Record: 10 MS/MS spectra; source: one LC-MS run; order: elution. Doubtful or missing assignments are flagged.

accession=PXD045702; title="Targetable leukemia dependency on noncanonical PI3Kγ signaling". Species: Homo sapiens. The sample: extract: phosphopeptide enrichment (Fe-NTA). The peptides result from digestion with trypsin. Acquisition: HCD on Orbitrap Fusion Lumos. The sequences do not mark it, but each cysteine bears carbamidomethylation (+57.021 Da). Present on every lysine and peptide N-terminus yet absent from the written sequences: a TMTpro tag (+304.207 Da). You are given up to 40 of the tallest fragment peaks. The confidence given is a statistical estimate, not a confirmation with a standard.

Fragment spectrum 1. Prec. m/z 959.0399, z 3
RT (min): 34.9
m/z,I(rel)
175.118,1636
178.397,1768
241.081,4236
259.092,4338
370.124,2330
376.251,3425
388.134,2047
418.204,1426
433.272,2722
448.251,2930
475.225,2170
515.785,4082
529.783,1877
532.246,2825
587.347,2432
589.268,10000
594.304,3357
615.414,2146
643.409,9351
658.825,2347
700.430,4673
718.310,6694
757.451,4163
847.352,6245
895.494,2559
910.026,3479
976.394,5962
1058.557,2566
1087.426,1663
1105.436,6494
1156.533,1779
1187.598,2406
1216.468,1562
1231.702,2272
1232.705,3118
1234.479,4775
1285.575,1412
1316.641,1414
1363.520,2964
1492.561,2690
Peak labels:
175.12 → y1 +R
418.20 → y4 +GGE
475.23 → y5 +G
532.25 → y6 +G
589.27 → y7 +G
718.31 → y8 +E
847.35 → y9 +E
976.39 → y10 +E
1105.44 → y11 +E
1234.48 → y12 +E
1363.52 → y13 +E
1492.56 → y14 +E
376.25 → b1 +A
433.27 → b2 +G
643.41 → b4 +PL
700.43 → b5 +G
757.45 → b6 +G
1087.43 → y11-H2O
1216.47 → y12-H2O
1156.53 → b9-H3PO4
1285.58 → b10-H3PO4
615.41 → a4
241.08 → internal-EE-H2O
259.09 → internal-EE
370.12 → internal-EEE-H2O
388.13 → internal-EEE
Best hit: AGPLGGS[Phospho]S[Phospho]YEEEEEEEEGGGGGER (highly likely)
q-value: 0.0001; Order not fixed by the main ion series: P3-L4, S7-E10, G21-E23

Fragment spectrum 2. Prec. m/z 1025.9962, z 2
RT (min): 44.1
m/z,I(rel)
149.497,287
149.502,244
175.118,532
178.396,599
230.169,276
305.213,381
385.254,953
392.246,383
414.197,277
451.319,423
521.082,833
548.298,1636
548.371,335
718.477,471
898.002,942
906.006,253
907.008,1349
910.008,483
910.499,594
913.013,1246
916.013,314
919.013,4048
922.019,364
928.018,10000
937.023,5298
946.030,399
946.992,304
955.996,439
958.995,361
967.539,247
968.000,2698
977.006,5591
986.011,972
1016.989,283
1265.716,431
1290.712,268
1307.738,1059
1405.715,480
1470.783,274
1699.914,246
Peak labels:
175.12 → y1 +R
385.25 → y3 +PI
1405.72 → y12
392.25 → b1 +S
1307.74 → y12-H3PO4
548.30 → b3-H3PO4
977.01 → p-H3PO4^2
1016.99 → p-H2O^2
305.21 → intact tag
Best hit: SSS[Phospho]PVTELASRS[Phospho]PIR (more likely than not) or SSS[Phospho]PVTELAS[Phospho]RSPIR (less likely) or SS[Phospho]SPVTELASRS[Phospho]PIR (less likely)

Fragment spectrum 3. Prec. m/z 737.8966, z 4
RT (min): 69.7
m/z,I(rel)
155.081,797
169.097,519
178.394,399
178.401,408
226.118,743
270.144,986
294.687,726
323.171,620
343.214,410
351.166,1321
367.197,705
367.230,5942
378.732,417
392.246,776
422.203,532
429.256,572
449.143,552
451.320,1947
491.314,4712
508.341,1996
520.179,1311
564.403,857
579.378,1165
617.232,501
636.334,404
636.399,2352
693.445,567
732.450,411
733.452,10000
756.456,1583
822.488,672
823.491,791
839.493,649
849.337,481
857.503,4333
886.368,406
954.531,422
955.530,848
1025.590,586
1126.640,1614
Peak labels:
451.32 → y1 +K
508.34 → y2 +G
579.38 → y3 +A
636.40 → y4 +G
733.45 → y5 +P
367.23 → y5^2
392.25 → b1 +S
491.31 → b2 +V
756.46 → b5 +PPA
857.50 → b6 +T
1025.59 → b8 +PA
1126.64 → b9 +T
839.49 → b6-H2O
155.08 → internal-PG
169.10 → internal-PA
226.12 → internal-PGA
270.14 → internal-PAT
367.20 → internal-PPAT
Best hit: SVPPATPATPTS[Phospho]PATVDAAVPGAGK (more likely than not) or SVPPATPATPT[Phospho]SPATVDAAVPGAGK (less likely) or SVPPATPATPTSPAT[Phospho]VDAAVPGAGK (less likely)

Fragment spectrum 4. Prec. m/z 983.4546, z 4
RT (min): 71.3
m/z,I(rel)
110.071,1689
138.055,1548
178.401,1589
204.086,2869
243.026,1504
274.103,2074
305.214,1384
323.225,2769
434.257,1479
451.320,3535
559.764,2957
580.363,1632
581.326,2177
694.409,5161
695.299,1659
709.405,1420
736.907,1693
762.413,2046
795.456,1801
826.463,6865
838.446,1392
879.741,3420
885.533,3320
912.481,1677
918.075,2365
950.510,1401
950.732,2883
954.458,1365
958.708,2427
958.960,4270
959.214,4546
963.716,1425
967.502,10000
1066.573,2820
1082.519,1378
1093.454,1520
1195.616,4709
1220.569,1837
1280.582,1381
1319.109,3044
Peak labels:
451.32 → y1 +K
826.46 → y4 +PDY
736.91 → y10^2
695.30 → b3 +CDD
1093.45 → b17^2
559.76 → b7-H3PO4^2
958.96 → p-H3PO4^4
110.07 → imm. H
305.21 → intact tag
959.21 → p-H3PO4^4 isotope
Best hit: CDDS[Phospho]PRTPSNTPSAEADWSPGLELHPDYK (less likely) or CDDSPRT[Phospho]PSNTPSAEADWSPGLELHPDYK (less likely)

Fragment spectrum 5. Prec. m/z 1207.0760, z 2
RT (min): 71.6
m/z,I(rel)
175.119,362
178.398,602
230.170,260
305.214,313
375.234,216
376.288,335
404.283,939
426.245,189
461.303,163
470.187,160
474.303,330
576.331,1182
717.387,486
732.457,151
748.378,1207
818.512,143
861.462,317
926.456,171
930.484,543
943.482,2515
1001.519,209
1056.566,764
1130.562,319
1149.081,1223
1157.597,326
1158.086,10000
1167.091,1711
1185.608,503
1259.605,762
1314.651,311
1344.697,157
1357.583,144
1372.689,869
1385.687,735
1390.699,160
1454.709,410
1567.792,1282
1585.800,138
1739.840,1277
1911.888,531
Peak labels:
175.12 → y1 +R
375.23 → y3 +SL
474.30 → y4 +V
717.39 → y6 +NE
943.48 → y8 +PE
1056.57 → y9 +I
1185.61 → y10 +E
1314.65 → y11 +E
1385.69 → y12 +A
404.28 → b1 +V
461.30 → b2 +G
576.33 → b3 +D
748.38 → b5 +GD
861.46 → b6 +L
1357.58 → b10
926.46 → y8-NH3
1454.71 → y13-H3PO4
1567.79 → y14-H3PO4
1739.84 → y16-H3PO4
1911.89 → y18-H3PO4
930.48 → b7-H3PO4
1001.52 → b8-H3PO4
1130.56 → b9-H3PO4
1259.61 → b10-H3PO4
1372.69 → b11-H3PO4
376.29 → a1
1158.09 → p-H3PO4^2
470.19 → internal-PENE
305.21 → intact tag
Best hit: VGDGDLS[Phospho]AEEIPENEVSLR (almost certain)
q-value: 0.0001; Order not fixed by the main ion series: G4-D5, P12-E13, N14-E15, S17-L18

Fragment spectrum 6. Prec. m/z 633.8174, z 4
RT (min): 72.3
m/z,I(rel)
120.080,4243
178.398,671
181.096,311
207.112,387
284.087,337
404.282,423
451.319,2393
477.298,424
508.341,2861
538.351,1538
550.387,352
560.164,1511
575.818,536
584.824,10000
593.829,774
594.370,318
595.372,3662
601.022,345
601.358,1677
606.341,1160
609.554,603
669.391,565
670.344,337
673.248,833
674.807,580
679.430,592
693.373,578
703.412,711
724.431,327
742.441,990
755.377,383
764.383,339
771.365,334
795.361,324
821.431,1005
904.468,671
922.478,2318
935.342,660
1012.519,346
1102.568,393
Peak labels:
451.32 → y1 +K
508.34 → y2 +G
595.37 → y3 +S
742.44 → y4 +F
477.30 → b2 +TA
606.34 → b3 +E
693.37 → b4 +S
821.43 → b5 +Q
922.48 → b6 +T
724.43 → y4-H2O
904.47 → b6-H2O
1102.57 → b8-H3PO4
120.08 → imm. F
Best hit: TAESQTPT[Phospho]PSATSFFSGK (about even) or TAESQTPTPSATS[Phospho]FFSGK (less likely) or TAESQTPTPS[Phospho]ATSFFSGK (less likely) or TAESQTPTPSAT[Phospho]SFFSGK (less likely)

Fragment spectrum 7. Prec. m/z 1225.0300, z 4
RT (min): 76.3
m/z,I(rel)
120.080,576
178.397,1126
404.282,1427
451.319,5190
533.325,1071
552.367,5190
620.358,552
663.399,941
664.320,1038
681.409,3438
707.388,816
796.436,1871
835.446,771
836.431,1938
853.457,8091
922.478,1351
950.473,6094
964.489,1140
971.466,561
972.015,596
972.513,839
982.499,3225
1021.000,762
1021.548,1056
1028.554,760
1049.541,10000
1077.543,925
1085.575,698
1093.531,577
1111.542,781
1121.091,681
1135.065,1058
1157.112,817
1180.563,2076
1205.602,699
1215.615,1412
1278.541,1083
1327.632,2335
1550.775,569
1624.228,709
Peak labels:
451.32 → y1 +K
552.37 → y2 +T
681.41 → y3 +E
796.44 → y4 +D
853.46 → y5 +G
982.50 → y6 +E
1111.54 → y7 +E
1278.54 → y8 +S[Phospho]
404.28 → b1 +V
533.33 → b2 +E
620.36 → b3 +S
707.39 → b4 +S
836.43 → b5 +E
950.47 → b6 +N
1049.54 → b7 +V
971.47 → b15^2
1021.00 → b16^2 +V
1077.54 → b17^2 +I
1205.60 → b20^2 +NAA
663.40 → y3-H2O
835.45 → y5-H2O
964.49 → y6-H2O
1093.53 → y7-H2O
1180.56 → y8-H3PO4
1327.63 → y9-H3PO4
664.32 → y9-H3PO4^2
1215.62 → b9-H3PO4
1550.78 → b12-H3PO4
922.48 → b15-H3PO4^2
972.02 → b16-H3PO4^2
1028.55 → b17-H3PO4^2
1085.58 → b18-H3PO4^2
1121.09 → b19-H3PO4^2
1021.55 → a7
120.08 → imm. F
972.51 → b16-H3PO4^2 isotope
Best hit: VESSENVPS[Phospho]PTHPPVVINAADDDEDDDDQFS[Phospho]EEGDETK (highly likely)
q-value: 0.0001; Order not fixed by the main ion series: P8-V15, N18-A20, D21-F30

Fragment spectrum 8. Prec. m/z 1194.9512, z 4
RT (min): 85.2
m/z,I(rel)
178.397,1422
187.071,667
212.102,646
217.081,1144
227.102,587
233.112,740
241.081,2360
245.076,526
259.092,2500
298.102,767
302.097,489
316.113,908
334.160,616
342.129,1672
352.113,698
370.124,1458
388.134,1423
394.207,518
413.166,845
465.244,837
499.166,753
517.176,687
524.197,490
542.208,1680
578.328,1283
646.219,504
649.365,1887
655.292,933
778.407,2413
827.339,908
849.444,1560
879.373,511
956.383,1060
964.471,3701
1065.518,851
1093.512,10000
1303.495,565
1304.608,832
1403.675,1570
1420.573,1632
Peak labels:
233.11 → y2 +DV
334.16 → y3 +T
879.37 → y8
1420.57 → y13
465.24 → b1 +C
578.33 → b2 +L
649.37 → b3 +A
778.41 → b4 +E
849.44 → b5 +A
964.47 → b6 +D
1093.51 → b7 +E
1304.61 → b9 +PN
1403.68 → b10 +V
1065.52 → a7
187.07 → internal-AD
212.10 → internal-PN
217.08 → internal-TD
227.10 → internal-EP
241.08 → internal-EE-H2O
245.08 → internal-DE
259.09 → internal-EE
298.10 → internal-EAD-H2O
302.10 → internal-GDE
316.11 → internal-EAD
342.13 → internal-DEP
370.12 → internal-EEE-H2O
388.13 → internal-EEE
413.17 → internal-ADEP
517.18 → internal-EEEE
542.21 → internal-PEDAE
655.29 → internal-PEDAEL
Best hit: CLAEADEPNVT[Phospho]S[Phospho]EEEEEEEEEEEGEPEDAELGDEMTDV (highly likely)
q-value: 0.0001; Order not fixed by the main ion series: P8-N9, T11-E25, P26-E30, L31-M35, D37-V38

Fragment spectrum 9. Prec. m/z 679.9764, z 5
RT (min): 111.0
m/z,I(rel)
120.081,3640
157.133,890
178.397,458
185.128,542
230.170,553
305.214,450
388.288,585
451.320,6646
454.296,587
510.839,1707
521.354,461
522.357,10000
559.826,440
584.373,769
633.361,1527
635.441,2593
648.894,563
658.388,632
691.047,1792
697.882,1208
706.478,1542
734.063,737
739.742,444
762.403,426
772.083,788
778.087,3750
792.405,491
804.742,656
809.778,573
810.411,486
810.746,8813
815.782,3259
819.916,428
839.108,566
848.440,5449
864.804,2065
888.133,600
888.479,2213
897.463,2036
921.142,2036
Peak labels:
451.32 → y1 +K
522.36 → y2 +A
635.44 → y3 +I
706.48 → y4 +A
559.83 → b4^2
633.36 → b5^2 +F
697.88 → b6^2 +E
762.40 → b7^2 +E
819.92 → b8^2 +D
691.05 → b9^3 +K
734.06 → b10^3 +E
810.75 → b12^3 +DD
848.44 → b13^3 +L
897.46 → b14^3 +F
921.14 → b15^3 +A
454.30 → b3-H3PO4^2
510.84 → b4-H3PO4^2
584.37 → b5-H3PO4^2
648.89 → b6-H3PO4^2
157.13 → internal-AI-CO
185.13 → internal-AI
792.41 → internal-DKED
120.08 → imm. F
305.21 → intact tag
Best hit: KTS[Phospho]LFEEDKEDDLFAIAK (more likely than not) or KT[Phospho]SLFEEDKEDDLFAIAK (less likely)

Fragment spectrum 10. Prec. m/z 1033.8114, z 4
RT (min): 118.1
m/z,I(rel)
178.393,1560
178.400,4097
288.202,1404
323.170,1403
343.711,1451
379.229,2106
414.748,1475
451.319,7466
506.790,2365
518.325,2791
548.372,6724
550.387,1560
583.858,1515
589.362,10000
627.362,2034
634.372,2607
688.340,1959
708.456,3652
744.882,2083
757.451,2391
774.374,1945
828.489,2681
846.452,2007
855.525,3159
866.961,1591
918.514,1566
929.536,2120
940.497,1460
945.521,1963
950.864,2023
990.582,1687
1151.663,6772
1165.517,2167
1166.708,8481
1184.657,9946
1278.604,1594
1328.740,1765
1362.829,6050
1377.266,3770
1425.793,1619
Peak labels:
451.32 → y1 +K
550.39 → y2 +V
708.46 → y4 +GT
855.53 → y5 +F
1166.71 → y8 +PTL
583.86 → y8^2
1362.83 → y10 +PV
990.58 → y16^2
1151.66 → y19^2 +PPQ
1328.74 → y23^2
1377.27 → y24^2 +P
918.51 → y24^3
1425.79 → y25^2 +P
950.86 → y25^3
518.33 → b3 +AAA
589.36 → b4 +A
757.45 → b6 +PA
828.49 → b7 +A
929.54 → b8 +T
1184.66 → b11-H3PO4
323.17 → internal-PPQ
Best hit: AAAAPAATT[Phospho]ATPPPEGAPPQPGVHNLPVPTLFGTVK (about even) or AAAAPAATTAT[Phospho]PPPEGAPPQPGVHNLPVPTLFGTVK (less likely)